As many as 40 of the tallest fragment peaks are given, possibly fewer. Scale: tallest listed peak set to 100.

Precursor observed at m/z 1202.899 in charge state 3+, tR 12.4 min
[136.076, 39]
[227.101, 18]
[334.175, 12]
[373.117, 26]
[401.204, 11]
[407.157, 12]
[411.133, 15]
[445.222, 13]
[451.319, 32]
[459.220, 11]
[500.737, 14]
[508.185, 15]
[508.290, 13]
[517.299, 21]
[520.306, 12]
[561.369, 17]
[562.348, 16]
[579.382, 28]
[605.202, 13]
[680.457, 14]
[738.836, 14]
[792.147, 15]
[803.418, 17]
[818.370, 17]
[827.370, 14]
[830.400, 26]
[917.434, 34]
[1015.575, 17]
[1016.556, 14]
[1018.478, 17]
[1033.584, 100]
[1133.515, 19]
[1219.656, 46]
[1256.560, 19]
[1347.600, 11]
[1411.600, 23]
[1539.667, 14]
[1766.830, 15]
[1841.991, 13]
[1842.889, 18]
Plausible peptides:
1. [TMTpro]-SQM[Oxidation]YSTDYDQILPDC[Carbamidomethyl]YSWPEEVQK[TMTpro], probability 0.90
PTMs: a TMTpro tag on the N-terminus, oxidation on M3, carbamidomethylation on C15 and a TMTpro tag on K24 | Molecular formula: C147[13C]14H238N32[15N]4O53S2 | Theoretical neutral mass: 3605.6827 Da | Cleavages seen: 11 of 23 | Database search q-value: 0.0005 | Source protein: NADP-dependent malic enzyme (ME1, P48163) | Residues: 542-565 | Taxon: Homo sapiens | Measured neutral mass: 3605.675 Da | Stretches of unproven order: S1-Q2, M3-Y4, Y8-D9, I11-S17, P19-V22
Assignments:
immonium Y: 136.076
int. PE: 227.101
int. PDC[Carbamidomethyl]: 373.117
int. YDQ: 407.157
int. C[Carbamidomethyl]YS: 411.133
y1: 451.319
y6-18^2: 508.290
y6^2: 517.299
b2: 520.306
y2-18: 561.369
y2-17: 562.348
y2: 579.382
b4: 830.400
b5: 917.434
y6-18: 1015.575
y6-17: 1016.556
b6: 1018.478
y6: 1033.584
b7: 1133.515
y7: 1219.656
b9-64: 1347.600
b9: 1411.600
b10: 1539.667

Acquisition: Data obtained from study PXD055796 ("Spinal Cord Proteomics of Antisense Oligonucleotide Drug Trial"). Sample species: Homo sapiens. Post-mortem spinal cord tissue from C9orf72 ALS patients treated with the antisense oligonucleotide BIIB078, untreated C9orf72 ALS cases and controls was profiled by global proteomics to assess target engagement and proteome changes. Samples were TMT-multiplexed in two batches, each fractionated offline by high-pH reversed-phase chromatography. Recorded for this sample: run type: fraction series; material: spinal cord tissue; extract: high-pH reversed-phase peptide fraction; fraction: 60. Enzyme: trypsin. Instrument: Orbitrap Astral (fragmentation by HCD).